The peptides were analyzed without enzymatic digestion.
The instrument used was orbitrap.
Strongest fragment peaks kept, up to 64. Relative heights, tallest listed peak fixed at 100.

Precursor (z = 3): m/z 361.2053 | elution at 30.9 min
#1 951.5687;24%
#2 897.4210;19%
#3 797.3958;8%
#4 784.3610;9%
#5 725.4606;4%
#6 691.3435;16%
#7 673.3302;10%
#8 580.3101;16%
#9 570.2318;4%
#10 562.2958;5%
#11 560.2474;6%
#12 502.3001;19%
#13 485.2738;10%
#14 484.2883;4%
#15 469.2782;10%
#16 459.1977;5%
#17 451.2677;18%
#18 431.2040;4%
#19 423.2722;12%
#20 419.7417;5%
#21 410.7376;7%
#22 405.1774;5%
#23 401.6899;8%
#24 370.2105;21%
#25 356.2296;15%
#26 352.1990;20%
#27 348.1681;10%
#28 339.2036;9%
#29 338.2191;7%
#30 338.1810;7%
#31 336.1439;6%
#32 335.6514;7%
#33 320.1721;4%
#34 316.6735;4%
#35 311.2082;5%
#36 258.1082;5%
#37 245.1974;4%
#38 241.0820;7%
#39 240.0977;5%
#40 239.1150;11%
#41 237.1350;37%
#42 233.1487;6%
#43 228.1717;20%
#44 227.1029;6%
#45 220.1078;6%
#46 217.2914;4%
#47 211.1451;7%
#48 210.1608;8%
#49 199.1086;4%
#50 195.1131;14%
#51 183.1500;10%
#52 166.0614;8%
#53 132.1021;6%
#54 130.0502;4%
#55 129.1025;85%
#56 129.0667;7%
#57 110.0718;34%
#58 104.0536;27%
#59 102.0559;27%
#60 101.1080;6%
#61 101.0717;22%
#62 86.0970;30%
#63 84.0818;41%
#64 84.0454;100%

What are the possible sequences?
* KVQEQVHTL	0.99

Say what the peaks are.
84.05 [Imm-E-H2O], 84.08 [Imm-K-NH3], 86.10 [Imm-L/I], 101.07 [Imm-Q], 101.11 [a(1)], 102.06 [Imm-E], 110.07 [Imm-H], 132.10 [y(1)], 210.16 [b(2)-H2O], 211.15 [b(2)-NH3], 228.17 [b(2)], 233.15 [y(2)], 320.17 [internal VHT-H2O], 338.18 [internal VHT], 338.22 [b(3)-H2O], 339.20 [b(3)-NH3], 352.20 [y(3)-H2O], 356.23 [b(3)], 370.21 [y(3)], 451.27 [y(4)-H2O], 469.28 [y(4)], 485.27 [b(4)], 580.31 [y(5)-NH3]

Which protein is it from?
Cytoskeleton-associated protein 4 (CKAP4, Q07065), residues 505 to 513.